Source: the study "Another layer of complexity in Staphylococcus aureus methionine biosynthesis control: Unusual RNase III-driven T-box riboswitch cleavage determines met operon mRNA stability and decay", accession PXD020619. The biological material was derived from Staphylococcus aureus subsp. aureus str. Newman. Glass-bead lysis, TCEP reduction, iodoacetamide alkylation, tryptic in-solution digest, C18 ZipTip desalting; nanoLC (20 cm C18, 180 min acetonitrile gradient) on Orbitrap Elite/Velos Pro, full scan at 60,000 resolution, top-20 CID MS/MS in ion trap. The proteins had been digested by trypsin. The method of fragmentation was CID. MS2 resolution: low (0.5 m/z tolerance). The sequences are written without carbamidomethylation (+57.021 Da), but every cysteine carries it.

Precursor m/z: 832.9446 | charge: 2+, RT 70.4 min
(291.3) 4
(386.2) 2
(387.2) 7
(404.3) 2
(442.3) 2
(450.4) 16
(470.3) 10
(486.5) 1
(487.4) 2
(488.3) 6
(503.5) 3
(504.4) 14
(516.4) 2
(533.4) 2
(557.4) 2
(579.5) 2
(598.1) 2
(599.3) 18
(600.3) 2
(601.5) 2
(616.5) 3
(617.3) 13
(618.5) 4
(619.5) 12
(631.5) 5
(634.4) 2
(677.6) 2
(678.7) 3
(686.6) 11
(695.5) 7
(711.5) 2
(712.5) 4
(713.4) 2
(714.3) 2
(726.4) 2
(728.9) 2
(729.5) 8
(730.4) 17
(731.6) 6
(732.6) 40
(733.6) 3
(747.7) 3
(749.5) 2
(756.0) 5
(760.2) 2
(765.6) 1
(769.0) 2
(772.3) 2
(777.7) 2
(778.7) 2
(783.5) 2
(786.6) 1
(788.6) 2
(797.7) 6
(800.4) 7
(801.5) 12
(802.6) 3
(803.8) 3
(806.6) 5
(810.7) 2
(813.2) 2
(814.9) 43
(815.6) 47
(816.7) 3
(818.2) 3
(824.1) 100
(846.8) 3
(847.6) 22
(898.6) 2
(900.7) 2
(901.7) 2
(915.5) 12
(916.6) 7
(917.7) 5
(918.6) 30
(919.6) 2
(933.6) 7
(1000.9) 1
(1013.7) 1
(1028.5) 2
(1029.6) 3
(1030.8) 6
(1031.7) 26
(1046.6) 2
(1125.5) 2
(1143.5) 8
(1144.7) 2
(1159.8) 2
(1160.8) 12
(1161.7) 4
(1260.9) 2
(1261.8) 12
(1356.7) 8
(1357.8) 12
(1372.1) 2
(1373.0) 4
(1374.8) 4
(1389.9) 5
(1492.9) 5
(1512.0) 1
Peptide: QFQTELADIDNVK(+8)K(+8) - very high
Precursor mass error: -0.3 ppm | Share of listed intensity explained: 63% | From protein: Protein translocase subunit SecA 1 (secA1, A6QF62) | Location: 46-59 | Protein's organism: Staphylococcus aureus | Observed mass: 1663.875 Da | Order not fixed by the main ion series: N11-V12
Fragment annotation:
  291.3 y2 +K(+8)K(+8)
  504.4 y4 +NV
  619.5 y5 +D
  732.6 y6 +I
  847.6 y7 +D
  918.6 y8 +A
  1031.7 y9 +L
  1160.8 y10 +E
  1261.8 y11 +T
  631.5 y11++
  1389.9 y12 +Q
  695.5 y12++
  769.0 y13++ +F
  404.3 b3 +QFQ
  933.6 b8
  1046.6 b9 +I
  1161.7 b10 +D
  1374.8 b12 +NV
  686.6 y12-H2O++
  387.2 b3-NH3
  488.3 b4-NH3
  616.5 b5-H2O
  617.3 b5-NH3
  729.5 b6-H2O
  730.4 b6-NH3
  800.4 b7-H2O
  801.5 b7-NH3
  915.5 b8-H2O
  1028.5 b9-H2O
  1029.6 b9-NH3
  1143.5 b10-H2O
  1356.7 b12-H2O
  1357.8 b12-NH3
  1492.9 b13-H2O
  824.1 prec-H2O++
  731.6 b6-NH3 isotope
  733.6 y6 isotope
  802.6 b7-NH3 isotope
  919.6 y8 isotope